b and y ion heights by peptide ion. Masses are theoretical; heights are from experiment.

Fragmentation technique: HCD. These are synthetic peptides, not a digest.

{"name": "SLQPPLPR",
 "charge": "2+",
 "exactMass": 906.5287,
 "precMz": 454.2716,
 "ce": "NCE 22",
 "mz_array": [175.119, 201.123, 241.658, 272.172, 290.184, 329.182, 354.214, 385.256, 410.756, 426.235, 482.309, 579.361, 707.420],
 "intensity_array": [1, 17, 3, 7, 18, 16, 5, 1, 1, 1, 7, 100, 13],
 "assignment": ["y1", "b2", "y4(2+)", "y2", "y5(2+)", "b3", "y6(2+)", "y3", "y7(2+)", "b4", "y4", "y5", "y6"]}

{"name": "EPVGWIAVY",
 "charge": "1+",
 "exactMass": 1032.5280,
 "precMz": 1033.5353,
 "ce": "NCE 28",
 "mz_array": [182.081, 227.103, 281.150, 326.171, 352.187, 383.193, 465.271, 569.272, 651.350, 682.356, 708.372, 753.393, 807.440, 852.461, 904.493],
 "intensity_array": [2, 2, 7, 6, 3, 14, 5, 89, 4, 98, 8, 100, 6, 84, 3],
 "assignment": ["y1", "b2", "y2", "b3", "y3", "b4", "y4", "b5", "y5", "b6", "y6", "b7", "y7", "b8", "y8"]}

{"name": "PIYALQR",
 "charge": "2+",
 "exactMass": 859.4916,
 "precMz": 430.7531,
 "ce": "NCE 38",
 "mz_array": [175.119, 211.144, 303.178, 487.299, 650.362, 763.446],
 "intensity_array": [100, 34, 12, 20, 94, 32],
 "assignment": ["y1", "b2", "y2", "y4", "y5", "y6"]}

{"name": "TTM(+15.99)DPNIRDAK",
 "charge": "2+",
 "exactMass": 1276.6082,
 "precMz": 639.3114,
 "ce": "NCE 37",
 "mz_array": [147.113, 203.103, 218.150, 350.138, 407.233, 465.165, 489.278, 538.264, 588.788, 602.362, 716.405, 813.458, 928.485, 1060.473, 1075.520],
 "intensity_array": [10, 8, 17, 2, 13, 3, 6, 3, 4, 4, 5, 100, 14, 4, 5],
 "assignment": ["y1", "b2", "y2", "b3", "y7(2+)", "b4", "y4", "y9(2+)", "y10(2+)", "y5", "y6", "y7", "y8", "b9", "y9"]}

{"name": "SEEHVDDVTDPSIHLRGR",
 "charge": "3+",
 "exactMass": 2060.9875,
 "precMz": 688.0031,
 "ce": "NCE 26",
 "mz_array": [175.119, 217.082, 468.280, 483.183, 576.318, 582.252, 625.852, 683.365, 697.279, 740.879, 790.413, 812.306, 858.942, 911.374, 923.464, 935.553, 1127.449],
 "intensity_array": [2, 3, 100, 8, 1, 8, 8, 5, 3, 26, 15, 4, 5, 4, 3, 2, 22],
 "assignment": ["y1", "b2", "y8(2+)", "b4", "y10(2+)", "b5", "y11(2+)", "y12(2+)", "b6", "y13(2+)", "y14(2+)", "b7", "y15(2+)", "b8", "y16(2+)", "y8", "b10"]}